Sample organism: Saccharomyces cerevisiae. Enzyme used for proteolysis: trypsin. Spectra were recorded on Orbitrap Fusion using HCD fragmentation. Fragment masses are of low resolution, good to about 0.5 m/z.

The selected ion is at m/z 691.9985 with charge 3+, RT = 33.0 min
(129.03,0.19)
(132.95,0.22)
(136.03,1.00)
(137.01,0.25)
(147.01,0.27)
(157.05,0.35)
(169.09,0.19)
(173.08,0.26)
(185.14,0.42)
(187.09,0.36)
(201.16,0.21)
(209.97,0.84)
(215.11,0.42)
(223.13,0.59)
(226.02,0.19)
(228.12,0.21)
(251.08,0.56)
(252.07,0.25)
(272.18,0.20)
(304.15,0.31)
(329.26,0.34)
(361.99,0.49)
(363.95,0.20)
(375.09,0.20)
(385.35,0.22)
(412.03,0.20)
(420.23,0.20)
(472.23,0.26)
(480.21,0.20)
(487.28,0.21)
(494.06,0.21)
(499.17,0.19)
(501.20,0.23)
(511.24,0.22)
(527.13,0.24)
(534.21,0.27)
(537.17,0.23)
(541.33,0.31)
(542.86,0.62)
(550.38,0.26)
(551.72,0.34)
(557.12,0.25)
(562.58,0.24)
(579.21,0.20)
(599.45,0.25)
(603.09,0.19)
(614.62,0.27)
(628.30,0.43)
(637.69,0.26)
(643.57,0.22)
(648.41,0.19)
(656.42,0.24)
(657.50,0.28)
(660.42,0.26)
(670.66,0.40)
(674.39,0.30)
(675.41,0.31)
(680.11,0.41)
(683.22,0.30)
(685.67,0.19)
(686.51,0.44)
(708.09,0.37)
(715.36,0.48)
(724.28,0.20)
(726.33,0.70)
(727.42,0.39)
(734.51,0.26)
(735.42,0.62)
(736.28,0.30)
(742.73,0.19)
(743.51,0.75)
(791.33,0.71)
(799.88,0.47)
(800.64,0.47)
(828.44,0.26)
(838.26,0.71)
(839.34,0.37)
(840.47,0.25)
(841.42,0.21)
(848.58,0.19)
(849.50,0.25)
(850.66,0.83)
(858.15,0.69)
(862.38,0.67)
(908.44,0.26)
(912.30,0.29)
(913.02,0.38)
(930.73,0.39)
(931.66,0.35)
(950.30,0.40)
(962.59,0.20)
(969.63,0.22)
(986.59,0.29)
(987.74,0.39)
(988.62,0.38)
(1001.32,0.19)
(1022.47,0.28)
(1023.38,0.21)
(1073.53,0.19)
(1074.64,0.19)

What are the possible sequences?
1. HLNDEDNYSSAISRPLDK	0.99

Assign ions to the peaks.
136.03 -> imm Y, 850.66 -> b15++, 838.26 -> b7, 223.13 -> a2, 251.08 -> b2, 715.36 -> y6, 628.30 -> y5, 680.11 -> b12++, 839.34 -> b7 isotope, 912.30 -> y16++, 986.59 -> y9, 147.01 -> y1, 472.23 -> y4, 828.44 -> y7, 501.20 -> b8++, 537.17 -> y10++, 494.06 -> y9++, 480.21 -> b4, 724.28 -> b6, 375.09 -> y3, 1073.53 -> y10, 1001.32 -> b8, 129.03 -> y1-H2O

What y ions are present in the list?
y1, y3, y4, y5, y6, y7, y9, y10 and y16.

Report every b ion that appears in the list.
b2, b4, b6, b7, b8, b12 and b15.

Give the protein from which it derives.
Transcription factor AZF1 (AZF1, P41696), residues 427 to 444.

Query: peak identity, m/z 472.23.
The signal at m/z 472.23 corresponds to y4, namely the last 4 residues (PLDK), charge 1+.